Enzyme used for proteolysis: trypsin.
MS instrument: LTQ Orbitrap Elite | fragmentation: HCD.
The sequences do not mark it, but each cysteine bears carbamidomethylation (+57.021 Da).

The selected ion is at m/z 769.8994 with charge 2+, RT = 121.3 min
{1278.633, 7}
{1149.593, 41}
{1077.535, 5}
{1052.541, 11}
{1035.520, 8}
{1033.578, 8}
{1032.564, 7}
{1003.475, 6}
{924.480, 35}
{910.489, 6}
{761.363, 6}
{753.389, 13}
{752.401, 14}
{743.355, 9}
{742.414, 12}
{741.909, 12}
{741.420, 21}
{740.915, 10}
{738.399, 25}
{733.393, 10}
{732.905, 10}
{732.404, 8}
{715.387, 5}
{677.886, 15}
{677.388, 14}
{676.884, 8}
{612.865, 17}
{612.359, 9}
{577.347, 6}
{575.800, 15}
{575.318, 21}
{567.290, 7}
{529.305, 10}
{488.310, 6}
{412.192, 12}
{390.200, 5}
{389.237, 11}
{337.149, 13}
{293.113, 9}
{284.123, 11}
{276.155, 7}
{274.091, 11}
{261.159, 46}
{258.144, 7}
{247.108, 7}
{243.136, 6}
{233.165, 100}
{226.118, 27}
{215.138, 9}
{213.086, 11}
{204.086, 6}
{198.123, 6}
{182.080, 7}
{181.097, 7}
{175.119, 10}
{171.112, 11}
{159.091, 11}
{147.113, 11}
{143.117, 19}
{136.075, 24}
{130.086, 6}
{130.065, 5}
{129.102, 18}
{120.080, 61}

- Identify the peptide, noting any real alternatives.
  FLEPQWYSVLEK 99%

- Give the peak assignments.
  147.113  y1+
276.155  y2+
389.237  y3+
488.310  y4+
738.399  y6+
924.480  y7+
1052.541  y8+
1149.593  y9+
1278.633  y10+
261.159  b2+
390.200  b3+
129.102  y1-H2O+
130.086  y1-NH3+
258.144  y2-H2O+
1035.520  y8-NH3+
233.165  a2+
198.123  int(PQ-CO)
215.138  int(LE-CO)
226.118  int(PQ)
243.136  int(LE)
761.363  int(PQWYSV)
120.080  Imm-F
136.075  Imm-Y
159.091  Imm-W

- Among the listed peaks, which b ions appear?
  b2 and b3.

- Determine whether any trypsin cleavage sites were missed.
  Missed cleavages: none.